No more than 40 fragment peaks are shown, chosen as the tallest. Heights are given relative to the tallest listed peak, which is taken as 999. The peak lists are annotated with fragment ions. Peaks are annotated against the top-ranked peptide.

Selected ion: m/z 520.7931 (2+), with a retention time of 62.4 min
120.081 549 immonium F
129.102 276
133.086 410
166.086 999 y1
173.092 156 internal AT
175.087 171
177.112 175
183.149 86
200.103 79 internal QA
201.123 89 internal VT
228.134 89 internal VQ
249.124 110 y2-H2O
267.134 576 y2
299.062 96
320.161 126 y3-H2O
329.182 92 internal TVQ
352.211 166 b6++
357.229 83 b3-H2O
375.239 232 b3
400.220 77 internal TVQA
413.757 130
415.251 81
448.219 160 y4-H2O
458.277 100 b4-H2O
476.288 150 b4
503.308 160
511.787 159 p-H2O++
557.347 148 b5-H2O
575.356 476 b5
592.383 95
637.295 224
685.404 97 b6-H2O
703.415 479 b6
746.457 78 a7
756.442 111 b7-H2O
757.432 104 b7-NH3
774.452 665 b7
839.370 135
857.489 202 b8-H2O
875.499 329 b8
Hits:
1. KFVTVQATF 99%
Chemical formula: C50H77N11O13
Explained intensity: 77%
Bonds covered: 6 of 8
From protein: Complement C3 (C3, P01024)
Residues: 104-112
Stretches of unproven order: K1-V3

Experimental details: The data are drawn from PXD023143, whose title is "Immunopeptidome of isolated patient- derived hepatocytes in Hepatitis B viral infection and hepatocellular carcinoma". Organism(s): Homo sapiens. Conditions of this sample: extract: HLA-I bound peptides (immunoprecipitation). No protease was used to prepare these peptides. Tandem mass spectra were obtained on Orbitrap Fusion Lumos by means of HCD fragmentation.